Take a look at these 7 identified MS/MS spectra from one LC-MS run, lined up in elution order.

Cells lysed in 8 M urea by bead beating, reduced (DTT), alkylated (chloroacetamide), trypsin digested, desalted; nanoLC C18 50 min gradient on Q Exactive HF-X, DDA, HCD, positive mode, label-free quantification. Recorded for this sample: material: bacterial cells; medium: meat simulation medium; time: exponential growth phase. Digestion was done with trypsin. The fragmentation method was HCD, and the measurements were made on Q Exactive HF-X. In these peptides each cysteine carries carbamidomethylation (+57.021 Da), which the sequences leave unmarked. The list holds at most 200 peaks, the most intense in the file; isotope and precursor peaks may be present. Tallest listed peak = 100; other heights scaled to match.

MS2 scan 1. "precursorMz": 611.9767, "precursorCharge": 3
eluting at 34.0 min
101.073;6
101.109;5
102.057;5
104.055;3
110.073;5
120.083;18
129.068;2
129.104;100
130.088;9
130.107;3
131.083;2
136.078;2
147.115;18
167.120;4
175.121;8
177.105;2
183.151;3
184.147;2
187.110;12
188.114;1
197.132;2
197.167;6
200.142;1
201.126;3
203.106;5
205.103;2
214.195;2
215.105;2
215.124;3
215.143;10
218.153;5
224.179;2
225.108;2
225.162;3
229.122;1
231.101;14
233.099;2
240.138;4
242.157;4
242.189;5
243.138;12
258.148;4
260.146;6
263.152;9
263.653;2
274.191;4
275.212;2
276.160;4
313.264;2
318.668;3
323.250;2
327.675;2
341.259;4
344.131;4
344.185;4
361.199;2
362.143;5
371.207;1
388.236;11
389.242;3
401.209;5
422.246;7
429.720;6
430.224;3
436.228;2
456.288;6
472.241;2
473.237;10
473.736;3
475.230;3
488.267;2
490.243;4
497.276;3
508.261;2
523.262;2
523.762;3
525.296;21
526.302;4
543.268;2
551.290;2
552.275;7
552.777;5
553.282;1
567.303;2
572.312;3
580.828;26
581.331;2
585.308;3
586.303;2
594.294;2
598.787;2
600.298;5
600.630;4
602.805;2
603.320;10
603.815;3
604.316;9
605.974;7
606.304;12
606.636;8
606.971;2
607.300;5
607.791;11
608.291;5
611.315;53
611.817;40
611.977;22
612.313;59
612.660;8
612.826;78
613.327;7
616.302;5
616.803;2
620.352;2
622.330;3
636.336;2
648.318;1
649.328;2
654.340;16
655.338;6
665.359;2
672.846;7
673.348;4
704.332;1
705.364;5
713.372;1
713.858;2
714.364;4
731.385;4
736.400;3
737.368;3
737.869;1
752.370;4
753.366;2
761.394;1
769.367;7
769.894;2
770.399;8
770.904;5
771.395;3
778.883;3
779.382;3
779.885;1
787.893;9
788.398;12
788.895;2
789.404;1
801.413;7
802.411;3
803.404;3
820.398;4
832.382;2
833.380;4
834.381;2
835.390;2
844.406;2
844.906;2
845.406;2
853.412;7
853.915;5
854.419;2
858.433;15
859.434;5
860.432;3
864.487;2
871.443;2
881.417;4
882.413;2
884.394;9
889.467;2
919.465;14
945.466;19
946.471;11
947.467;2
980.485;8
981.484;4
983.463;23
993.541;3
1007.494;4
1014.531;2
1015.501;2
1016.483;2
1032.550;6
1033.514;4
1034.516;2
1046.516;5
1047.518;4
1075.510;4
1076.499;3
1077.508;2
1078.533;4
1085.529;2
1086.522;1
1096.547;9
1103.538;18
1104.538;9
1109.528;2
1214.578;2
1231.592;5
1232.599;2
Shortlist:
1. KMTELQGTSGFEHNVR (confidence 99%)
Explained intensity: 41%
Annotated peaks: 611.977 -> p+++, 525.296 -> y4, 945.466 -> y8, 120.083 -> imm F, 1103.538 -> y10, 654.340 -> y5, 858.433 -> y7, 231.101 -> int(TE), 788.398 -> y14++ 13C, 606.304 -> p-NH3+++, 946.471 -> y8 13C, 607.791 -> y11-NH3++, 388.236 -> y3, 473.237 -> y8++, 603.320 -> b5, 787.893 -> y14++, 1104.538 -> y10 13C, 263.152 -> y4++, 175.121 -> y1, 770.399 -> b7-H2O, 606.636 -> p-NH3+++ 13C, 605.974 -> p-H2O+++, 853.412 -> y15++, 552.275 -> y10++, 672.846 -> y12++, 801.413 -> y6, 429.720 -> y7++, 101.073 -> imm Q, 260.146 -> b2, 655.338 -> y5 13C, 203.106 -> int(TE-CO), 102.057 -> imm E, 859.434 -> y7 13C, 1231.592 -> y11, 607.300 -> y11-H2O++, 1046.516 -> y9, 110.073 -> imm H, 101.109 -> a1, 608.291 -> y11-NH3++ 13C, 362.143 -> int(MTE), 401.209 -> y6++, 616.302 -> y11++, 853.915 -> y15++ 13C, 552.777 -> y10++ 13C, 1033.514 -> b10, 526.302 -> y4 13C, 490.243 -> b4, 344.185 -> int(TEL), 344.131 -> int(MTE-H2O), 673.348 -> y12++ 13C, 1047.518 -> y9 13C, 274.191 -> y2, 731.385 -> b6, 714.364 -> b6-NH3, 860.432 -> y7 13C2, 737.368 -> y13++, 473.736 -> y8++ 13C, 318.668 -> y5-H2O++, 523.762 -> y9++, 779.382 -> y14-NH3++, 389.242 -> y3 13C, 104.055 -> imm M, 475.230 -> int(MTEL), 430.224 -> y7++ 13C, 778.883 -> y14-H2O++, 802.411 -> y6 13C, 543.268 -> y10-H2O++, 947.467 -> y8 13C2, 1085.529 -> y10-H2O, 1232.599 -> y11 13C, 361.199 -> b3, 606.971 -> p-NH3+++ 13C2, 788.895 -> y14++ 13C2, 233.099 -> int(MT), 844.906 -> y15-H2O++ 13C, 871.443 -> b8-H2O, 854.419 -> y15++ 13C2, 327.675 -> y5++, 845.406 -> y15-H2O++ 13C2, 844.406 -> y15-H2O++, 616.803 -> y11++ 13C, 586.303 -> b5-NH3, 436.228 -> b8-H2O++, 205.103 -> int(MT-CO), 1214.578 -> y11-NH3, 263.653 -> y4++ 13C, 1015.501 -> b10-H2O, 636.336 -> y5-H2O, 1016.483 -> b10-NH3, 1034.516 -> b10 13C, 553.282 -> y10++ 13C2, 737.869 -> y13++ 13C, 789.404 -> y14++ 13C3, 779.885 -> y14-NH3++ 13C, 371.207 -> y3-NH3, 713.372 -> b6-H2O
Another precursor seems to contribute: IEVETQSTMGK (2+), giving 147.115 -> y1, 243.138 -> b2, 523.262 -> y5, 752.370 -> y7, 881.417 -> y8, 980.485 -> y9, 1109.528 -> y10

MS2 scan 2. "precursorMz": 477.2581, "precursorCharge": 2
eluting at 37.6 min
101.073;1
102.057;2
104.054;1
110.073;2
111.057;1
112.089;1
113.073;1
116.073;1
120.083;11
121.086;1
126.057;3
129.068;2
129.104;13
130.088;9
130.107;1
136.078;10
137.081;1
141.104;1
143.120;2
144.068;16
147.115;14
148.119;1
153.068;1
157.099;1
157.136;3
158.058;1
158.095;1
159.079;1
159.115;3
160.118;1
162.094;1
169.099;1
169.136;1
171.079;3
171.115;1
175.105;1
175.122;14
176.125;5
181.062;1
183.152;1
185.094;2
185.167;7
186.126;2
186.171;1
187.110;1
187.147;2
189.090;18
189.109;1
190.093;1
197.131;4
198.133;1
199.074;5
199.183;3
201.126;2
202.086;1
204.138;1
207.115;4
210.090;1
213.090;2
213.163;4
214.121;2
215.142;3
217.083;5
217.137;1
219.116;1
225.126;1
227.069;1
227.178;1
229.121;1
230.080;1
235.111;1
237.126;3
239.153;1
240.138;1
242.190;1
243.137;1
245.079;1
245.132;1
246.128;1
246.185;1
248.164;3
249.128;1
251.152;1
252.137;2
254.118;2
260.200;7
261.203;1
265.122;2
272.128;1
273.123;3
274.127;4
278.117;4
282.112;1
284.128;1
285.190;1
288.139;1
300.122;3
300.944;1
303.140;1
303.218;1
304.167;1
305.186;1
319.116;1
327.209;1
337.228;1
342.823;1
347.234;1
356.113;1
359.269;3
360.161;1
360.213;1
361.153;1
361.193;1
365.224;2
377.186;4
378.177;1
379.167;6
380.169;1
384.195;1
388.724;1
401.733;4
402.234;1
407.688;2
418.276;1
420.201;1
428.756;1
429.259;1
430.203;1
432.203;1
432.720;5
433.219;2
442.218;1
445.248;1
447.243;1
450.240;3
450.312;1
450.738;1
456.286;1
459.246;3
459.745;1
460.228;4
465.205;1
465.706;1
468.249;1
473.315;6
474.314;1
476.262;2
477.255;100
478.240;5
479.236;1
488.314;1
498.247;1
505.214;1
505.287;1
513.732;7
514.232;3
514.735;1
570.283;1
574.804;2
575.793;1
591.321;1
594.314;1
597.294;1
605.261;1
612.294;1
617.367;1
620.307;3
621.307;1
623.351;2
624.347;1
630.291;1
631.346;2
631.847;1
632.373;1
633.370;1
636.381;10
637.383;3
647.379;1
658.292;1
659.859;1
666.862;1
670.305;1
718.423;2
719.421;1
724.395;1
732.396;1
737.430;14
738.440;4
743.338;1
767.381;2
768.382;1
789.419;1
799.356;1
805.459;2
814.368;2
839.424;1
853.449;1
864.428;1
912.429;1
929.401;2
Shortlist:
1. DTTYNVLK (confidence 99%)
Explained intensity: 46%
Annotated peaks: 477.255 -> p++, 189.090 -> a2, 147.115 -> y1, 737.430 -> y6, 129.104 -> y1-H2O, 136.078 -> imm Y, 636.381 -> y5, 130.088 -> y1-NH3, 260.200 -> y2, 473.315 -> y4, 379.167 -> int(TYN), 217.083 -> b2, 478.240 -> int(TYNV), 199.074 -> b2-H2O, 377.186 -> int(YNV), 738.440 -> y6 13C, 300.122 -> b3-H2O, 637.383 -> y5 13C, 359.269 -> y3, 360.213 -> y6-H2O++, 361.153 -> int(TYN-H2O), 242.190 -> y2-H2O, 474.314 -> y4 13C, 380.169 -> int(TYN) 13C, 456.286 -> y4-NH3, 148.119 -> y1 13C, 327.209 -> int(NVL), 190.093 -> a2 13C, 468.249 -> p-H2O++, 130.107 -> y1-H2O 13C, 137.081 -> imm Y 13C, 261.203 -> y2 13C

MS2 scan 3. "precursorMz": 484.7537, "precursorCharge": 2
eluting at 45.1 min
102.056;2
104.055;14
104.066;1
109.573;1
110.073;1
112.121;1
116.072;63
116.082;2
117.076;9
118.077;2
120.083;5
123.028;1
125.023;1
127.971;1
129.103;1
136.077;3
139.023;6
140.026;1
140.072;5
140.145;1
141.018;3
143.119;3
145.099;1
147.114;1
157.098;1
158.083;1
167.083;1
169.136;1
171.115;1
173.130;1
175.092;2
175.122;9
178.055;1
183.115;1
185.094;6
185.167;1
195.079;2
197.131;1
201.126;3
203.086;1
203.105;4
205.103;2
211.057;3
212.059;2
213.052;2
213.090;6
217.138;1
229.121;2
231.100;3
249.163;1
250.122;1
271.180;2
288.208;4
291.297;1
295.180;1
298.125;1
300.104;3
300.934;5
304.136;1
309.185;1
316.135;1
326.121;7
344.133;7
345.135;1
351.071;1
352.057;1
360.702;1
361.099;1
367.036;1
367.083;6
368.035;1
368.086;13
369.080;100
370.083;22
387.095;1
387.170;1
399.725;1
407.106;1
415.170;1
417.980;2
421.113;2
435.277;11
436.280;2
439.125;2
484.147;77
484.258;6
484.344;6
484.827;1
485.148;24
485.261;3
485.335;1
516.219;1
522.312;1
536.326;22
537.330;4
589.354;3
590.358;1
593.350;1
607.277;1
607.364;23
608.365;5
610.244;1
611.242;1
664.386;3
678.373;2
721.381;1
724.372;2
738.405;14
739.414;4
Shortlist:
1. ETMATFLR (confidence 99%)
Explained intensity: 25%
Annotated peaks: 607.364 -> y5, 536.326 -> y4, 104.055 -> imm M, 738.405 -> y6, 435.277 -> y3, 175.122 -> y1, 344.133 -> b3-H2O, 213.090 -> b2-H2O, 608.365 -> y5 13C, 120.083 -> imm F, 739.414 -> y6 13C, 537.330 -> y4 13C, 203.105 -> a2, 288.208 -> y2, 231.100 -> b2, 589.354 -> y5-H2O, 102.056 -> a1, 436.280 -> y3 13C, 271.180 -> y2-NH3, 415.170 -> b4-H2O, 295.180 -> y5-H2O++, 345.135 -> b3-H2O 13C, 516.219 -> b5-H2O, 304.136 -> int(TMA), 360.702 -> y6-H2O++, 590.358 -> y5-H2O 13C, 721.381 -> y6-NH3

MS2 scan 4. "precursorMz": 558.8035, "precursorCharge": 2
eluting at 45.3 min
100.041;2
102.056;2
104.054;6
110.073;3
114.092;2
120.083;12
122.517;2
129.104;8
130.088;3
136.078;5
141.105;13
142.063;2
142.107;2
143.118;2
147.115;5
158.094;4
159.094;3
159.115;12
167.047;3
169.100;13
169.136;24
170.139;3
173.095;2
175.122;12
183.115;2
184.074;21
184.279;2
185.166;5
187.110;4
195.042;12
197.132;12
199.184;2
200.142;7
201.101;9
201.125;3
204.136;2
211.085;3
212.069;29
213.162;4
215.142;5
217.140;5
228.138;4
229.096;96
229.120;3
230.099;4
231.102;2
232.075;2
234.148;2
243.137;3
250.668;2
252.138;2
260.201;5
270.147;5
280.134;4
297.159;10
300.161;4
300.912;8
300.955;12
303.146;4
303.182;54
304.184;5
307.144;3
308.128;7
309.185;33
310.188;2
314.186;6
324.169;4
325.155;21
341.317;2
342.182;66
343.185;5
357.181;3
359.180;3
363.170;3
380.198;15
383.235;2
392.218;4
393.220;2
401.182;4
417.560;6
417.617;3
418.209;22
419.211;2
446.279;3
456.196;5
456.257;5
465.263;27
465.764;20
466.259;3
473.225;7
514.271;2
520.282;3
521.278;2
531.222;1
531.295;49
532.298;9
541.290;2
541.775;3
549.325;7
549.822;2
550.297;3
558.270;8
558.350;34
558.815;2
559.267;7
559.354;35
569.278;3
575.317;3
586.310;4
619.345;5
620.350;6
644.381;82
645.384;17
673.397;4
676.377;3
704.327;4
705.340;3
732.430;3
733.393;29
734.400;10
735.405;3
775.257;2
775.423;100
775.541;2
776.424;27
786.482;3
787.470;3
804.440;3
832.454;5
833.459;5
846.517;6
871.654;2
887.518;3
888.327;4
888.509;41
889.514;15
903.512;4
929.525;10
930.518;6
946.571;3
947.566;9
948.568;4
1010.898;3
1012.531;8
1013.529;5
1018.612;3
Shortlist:
1. NNLMLIDGAR (confidence 99%)
Explained intensity: 52%
Annotated peaks: 775.423 -> y7, 229.096 -> b2, 644.381 -> y6, 342.182 -> b3, 303.182 -> y3, 531.295 -> y5, 888.509 -> y8, 212.069 -> b2-NH3, 776.424 -> y7 13C, 418.209 -> y4, 325.155 -> b3-NH3, 645.384 -> y6 13C, 889.514 -> y8 13C, 175.122 -> y1, 201.101 -> a2, 532.298 -> y5 13C, 473.225 -> b4, 200.142 -> int(NL-CO), 314.186 -> a3, 104.054 -> imm M, 343.185 -> b3 13C, 304.184 -> y3 13C, 456.196 -> b4-NH3, 228.138 -> int(NL), 158.094 -> y1-NH3, 230.099 -> b2 13C, 401.182 -> y4-NH3, 324.169 -> b3-H2O, 586.310 -> b5, 201.125 -> int(ID-CO), 229.120 -> int(ID), 211.085 -> b2-H2O, 357.181 -> int(IDGA), 569.278 -> b5-NH3, 359.180 -> int(NLM), 419.211 -> y4 13C, 514.271 -> y5-NH3

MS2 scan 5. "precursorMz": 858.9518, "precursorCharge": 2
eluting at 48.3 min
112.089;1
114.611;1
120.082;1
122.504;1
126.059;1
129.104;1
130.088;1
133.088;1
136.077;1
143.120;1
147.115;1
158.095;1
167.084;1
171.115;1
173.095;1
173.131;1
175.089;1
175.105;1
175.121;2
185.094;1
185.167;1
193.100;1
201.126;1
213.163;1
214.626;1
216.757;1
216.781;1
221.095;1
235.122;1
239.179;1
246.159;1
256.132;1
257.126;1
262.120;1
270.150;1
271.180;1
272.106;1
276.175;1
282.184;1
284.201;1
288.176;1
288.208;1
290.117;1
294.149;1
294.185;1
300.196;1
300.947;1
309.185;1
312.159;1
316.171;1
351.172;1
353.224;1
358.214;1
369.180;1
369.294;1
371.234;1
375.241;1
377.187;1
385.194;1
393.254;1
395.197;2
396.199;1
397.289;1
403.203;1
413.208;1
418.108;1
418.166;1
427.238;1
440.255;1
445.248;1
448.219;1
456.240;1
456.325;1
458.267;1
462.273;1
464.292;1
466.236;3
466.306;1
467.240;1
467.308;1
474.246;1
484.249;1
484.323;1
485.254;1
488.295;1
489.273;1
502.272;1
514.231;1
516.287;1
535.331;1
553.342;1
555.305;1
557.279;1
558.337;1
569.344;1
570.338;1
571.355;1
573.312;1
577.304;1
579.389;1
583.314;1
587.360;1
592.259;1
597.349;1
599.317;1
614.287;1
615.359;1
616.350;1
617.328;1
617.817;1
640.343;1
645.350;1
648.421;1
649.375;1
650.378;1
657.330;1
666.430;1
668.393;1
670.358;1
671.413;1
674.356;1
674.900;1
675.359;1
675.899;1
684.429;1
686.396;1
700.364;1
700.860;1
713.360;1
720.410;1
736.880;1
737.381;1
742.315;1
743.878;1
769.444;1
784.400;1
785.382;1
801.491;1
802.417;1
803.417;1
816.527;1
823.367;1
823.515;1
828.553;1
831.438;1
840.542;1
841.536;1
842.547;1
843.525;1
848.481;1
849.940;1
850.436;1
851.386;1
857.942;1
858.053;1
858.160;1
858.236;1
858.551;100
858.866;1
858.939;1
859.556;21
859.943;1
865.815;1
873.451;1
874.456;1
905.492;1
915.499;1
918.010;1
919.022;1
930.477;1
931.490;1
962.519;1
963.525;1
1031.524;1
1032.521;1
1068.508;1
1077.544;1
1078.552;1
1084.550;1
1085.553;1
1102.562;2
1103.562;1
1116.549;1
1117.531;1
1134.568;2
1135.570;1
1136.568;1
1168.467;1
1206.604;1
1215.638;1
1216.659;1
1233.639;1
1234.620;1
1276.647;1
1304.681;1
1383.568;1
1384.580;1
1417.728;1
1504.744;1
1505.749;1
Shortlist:
1. (-17.03)-QVTTAVGDGGQAGQAVFK (confidence 90%)
Explained intensity: 11%
Annotated peaks: 466.236 -> b5-H2O, 1134.568 -> y12, 395.197 -> b4-H2O, 484.249 -> b5, 858.939 -> p++, 1135.570 -> y12 13C, 294.185 -> y2, 1233.639 -> y13, 962.519 -> y10, 1215.638 -> y13-H2O, 720.410 -> y7, 649.375 -> y6, 375.241 -> y3-H2O, 583.314 -> b6, 413.208 -> b4, 147.115 -> y1, 1077.544 -> y11, 464.292 -> y4, 467.240 -> b5-H2O 13C, 129.104 -> y1-H2O, 905.492 -> y9, 396.199 -> b4-H2O 13C, 485.254 -> b5 13C, 393.254 -> y3, 963.525 -> y10 13C, 120.082 -> imm F, 617.328 -> y13++, 130.088 -> y1-NH3, 1304.681 -> y14, 193.100 -> b2-H2O, 1078.552 -> y11 13C, 849.940 -> p-H2O++, 1068.508 -> b12, 312.159 -> b3, 1116.549 -> y12-H2O, 848.481 -> y8, 650.378 -> y6 13C, 1117.531 -> y12-NH3, 850.436 -> p-H2O++ 13C, 640.343 -> b7, 1136.568 -> y12 13C2, 276.175 -> y2-H2O, 831.438 -> y8-NH3, 294.149 -> b3-H2O, 257.126 -> int(GQA)

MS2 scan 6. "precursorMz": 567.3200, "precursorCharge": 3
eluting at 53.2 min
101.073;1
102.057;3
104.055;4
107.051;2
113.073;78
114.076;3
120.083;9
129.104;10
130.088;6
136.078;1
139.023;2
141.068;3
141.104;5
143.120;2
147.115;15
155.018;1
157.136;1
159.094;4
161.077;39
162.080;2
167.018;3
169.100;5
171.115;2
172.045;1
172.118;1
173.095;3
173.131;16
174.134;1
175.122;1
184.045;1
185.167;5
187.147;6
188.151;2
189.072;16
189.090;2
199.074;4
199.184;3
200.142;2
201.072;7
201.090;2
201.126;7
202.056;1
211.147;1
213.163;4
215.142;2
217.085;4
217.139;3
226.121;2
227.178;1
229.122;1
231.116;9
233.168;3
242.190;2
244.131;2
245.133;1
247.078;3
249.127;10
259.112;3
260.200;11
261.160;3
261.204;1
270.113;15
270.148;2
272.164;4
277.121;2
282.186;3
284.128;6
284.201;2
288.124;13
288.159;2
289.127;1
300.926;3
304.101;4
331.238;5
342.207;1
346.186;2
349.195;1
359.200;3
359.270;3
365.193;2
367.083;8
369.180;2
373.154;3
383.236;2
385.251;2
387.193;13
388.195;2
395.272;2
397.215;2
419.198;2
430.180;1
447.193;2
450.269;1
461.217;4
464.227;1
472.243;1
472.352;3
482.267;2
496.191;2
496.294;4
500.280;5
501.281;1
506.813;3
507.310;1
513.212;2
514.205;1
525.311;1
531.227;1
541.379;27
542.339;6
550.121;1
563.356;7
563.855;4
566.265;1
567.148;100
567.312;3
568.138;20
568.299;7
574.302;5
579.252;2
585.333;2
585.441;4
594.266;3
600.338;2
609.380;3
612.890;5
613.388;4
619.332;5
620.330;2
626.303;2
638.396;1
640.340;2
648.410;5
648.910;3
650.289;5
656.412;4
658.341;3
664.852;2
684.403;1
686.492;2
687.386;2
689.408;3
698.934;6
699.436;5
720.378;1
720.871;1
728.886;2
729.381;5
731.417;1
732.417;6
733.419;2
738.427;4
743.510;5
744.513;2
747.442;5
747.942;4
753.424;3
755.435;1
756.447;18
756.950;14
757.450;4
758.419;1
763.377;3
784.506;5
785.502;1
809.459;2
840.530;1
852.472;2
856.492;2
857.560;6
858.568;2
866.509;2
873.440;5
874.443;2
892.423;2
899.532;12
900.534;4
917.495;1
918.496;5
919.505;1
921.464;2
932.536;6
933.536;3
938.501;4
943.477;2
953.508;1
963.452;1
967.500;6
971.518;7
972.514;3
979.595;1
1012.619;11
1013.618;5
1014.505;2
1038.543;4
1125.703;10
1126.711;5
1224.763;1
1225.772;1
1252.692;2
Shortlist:
1. GMDTAVLIDKDPLALK (confidence 90%)
Explained intensity: 36%
Annotated peaks: 161.077 -> a2, 541.379 -> y5, 756.447 -> y14++, 189.072 -> b2, 147.115 -> y1, 270.113 -> int(DTA-H2O), 756.950 -> y14++ 13C, 288.124 -> int(DTA), 387.193 -> int(DTAV), 899.532 -> y8, 1012.619 -> y9, 260.200 -> y2, 1125.703 -> y10, 129.104 -> y1-H2O, 563.356 -> y10++, 130.088 -> y1-NH3, 698.934 -> y13++, 1126.711 -> y10 13C, 784.506 -> y7, 1013.618 -> y9 13C, 612.890 -> y11++, 648.410 -> y12++, 699.436 -> y13++ 13C, 331.238 -> y3, 747.442 -> y14-H2O++, 104.055 -> imm M, 757.450 -> y14++ 13C2, 272.164 -> int(TAV), 900.534 -> y8 13C, 613.388 -> y11++ 13C, 304.101 -> b3, 656.412 -> y6, 563.855 -> y10++ 13C, 747.942 -> y14-H2O++ 13C, 506.813 -> y9++, 282.186 -> int(PLA), 648.910 -> y12++ 13C, 284.201 -> int(AVL), 385.251 -> int(TAVL), 242.190 -> y2-H2O, 395.272 -> int(PLAL), 162.080 -> a2 13C, 388.195 -> int(DTAV) 13C, 397.215 -> int(DPLA), 638.396 -> y6-H2O, 1225.772 -> y11 13C, 785.502 -> y7 13C, 507.310 -> y9++ 13C, 450.269 -> y8++, 472.243 -> int(IDKD), 1224.763 -> y11, 289.127 -> int(DTA) 13C, 342.207 -> int(LID), 261.204 -> y2 13C
Another precursor seems to contribute: RIPEIEAEIADMADK (3+), giving 464.227 -> y4, 496.294 -> b4, 579.252 -> y5, 609.380 -> b5, 650.289 -> y6, 738.427 -> b6, 763.377 -> y7, 809.459 -> b7, 892.423 -> y8, 938.501 -> b8, 963.452 -> y9

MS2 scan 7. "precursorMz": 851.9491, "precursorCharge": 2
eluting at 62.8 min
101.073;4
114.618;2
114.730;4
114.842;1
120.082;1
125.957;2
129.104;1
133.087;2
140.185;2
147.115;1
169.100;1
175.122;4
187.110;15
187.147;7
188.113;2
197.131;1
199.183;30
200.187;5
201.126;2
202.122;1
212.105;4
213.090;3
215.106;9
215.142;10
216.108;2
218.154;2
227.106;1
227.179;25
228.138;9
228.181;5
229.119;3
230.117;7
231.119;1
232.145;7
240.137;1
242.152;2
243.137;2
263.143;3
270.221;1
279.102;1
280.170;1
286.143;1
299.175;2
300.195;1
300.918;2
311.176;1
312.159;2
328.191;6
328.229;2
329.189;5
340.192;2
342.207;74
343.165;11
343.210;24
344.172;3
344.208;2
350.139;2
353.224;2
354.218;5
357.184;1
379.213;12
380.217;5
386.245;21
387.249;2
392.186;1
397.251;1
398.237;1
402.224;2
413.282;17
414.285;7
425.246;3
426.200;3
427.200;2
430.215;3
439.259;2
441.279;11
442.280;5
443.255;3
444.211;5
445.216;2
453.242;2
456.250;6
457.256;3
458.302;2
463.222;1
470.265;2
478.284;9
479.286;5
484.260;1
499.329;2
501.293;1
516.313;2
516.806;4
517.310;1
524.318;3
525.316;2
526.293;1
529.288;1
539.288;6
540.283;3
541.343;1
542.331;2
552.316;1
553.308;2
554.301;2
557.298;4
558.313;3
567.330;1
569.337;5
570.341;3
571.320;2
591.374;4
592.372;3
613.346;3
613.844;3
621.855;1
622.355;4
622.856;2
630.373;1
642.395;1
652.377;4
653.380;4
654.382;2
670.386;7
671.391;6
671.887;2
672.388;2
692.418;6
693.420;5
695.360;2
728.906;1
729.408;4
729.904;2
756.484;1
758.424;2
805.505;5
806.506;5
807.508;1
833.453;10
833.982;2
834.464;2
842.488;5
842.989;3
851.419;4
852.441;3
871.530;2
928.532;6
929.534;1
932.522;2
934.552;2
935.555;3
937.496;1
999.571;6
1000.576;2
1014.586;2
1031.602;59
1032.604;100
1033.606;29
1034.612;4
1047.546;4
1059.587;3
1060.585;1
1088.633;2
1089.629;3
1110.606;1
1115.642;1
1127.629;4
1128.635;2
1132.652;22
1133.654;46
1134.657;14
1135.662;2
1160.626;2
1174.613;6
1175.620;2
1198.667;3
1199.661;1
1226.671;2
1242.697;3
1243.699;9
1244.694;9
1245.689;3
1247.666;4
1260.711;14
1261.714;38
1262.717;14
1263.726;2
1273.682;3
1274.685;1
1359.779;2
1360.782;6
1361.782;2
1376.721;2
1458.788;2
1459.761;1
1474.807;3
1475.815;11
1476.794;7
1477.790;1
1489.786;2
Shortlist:
1. AGLGMVDGMLQMIPAAK (confidence 90%)
Explained intensity: 6%
Annotated peaks: 386.245 -> y4, 1174.613 -> y11, 101.073 -> a2, 1059.587 -> y10, 1273.682 -> y12, 613.346 -> y6-NH3, 430.215 -> b5, 871.530 -> y8, 242.152 -> b3, 299.175 -> b4, 218.154 -> y2, 1175.620 -> y11 13C, 402.224 -> a5, 387.249 -> y4 13C, 758.424 -> y7, 201.126 -> y2-NH3, 499.329 -> y5, 129.104 -> y1-H2O, 147.115 -> y1, 529.288 -> b6, 630.373 -> y6, 1060.585 -> y10 13C, 501.293 -> a6, 1274.685 -> y12 13C
Another precursor seems to contribute: LLDVQTPELTIVFGR (2+), giving 175.122 -> y1, 227.179 -> b2, 232.145 -> y2, 342.207 -> b3, 379.213 -> y3, 441.279 -> b4, 478.284 -> y4, 569.337 -> b5, 591.374 -> y5, 670.386 -> b6, 692.418 -> y6, 805.505 -> y7, 934.552 -> y8, 1031.602 -> y9, 1132.652 -> y10, 1260.711 -> y11, 1359.779 -> y12, 1474.807 -> y13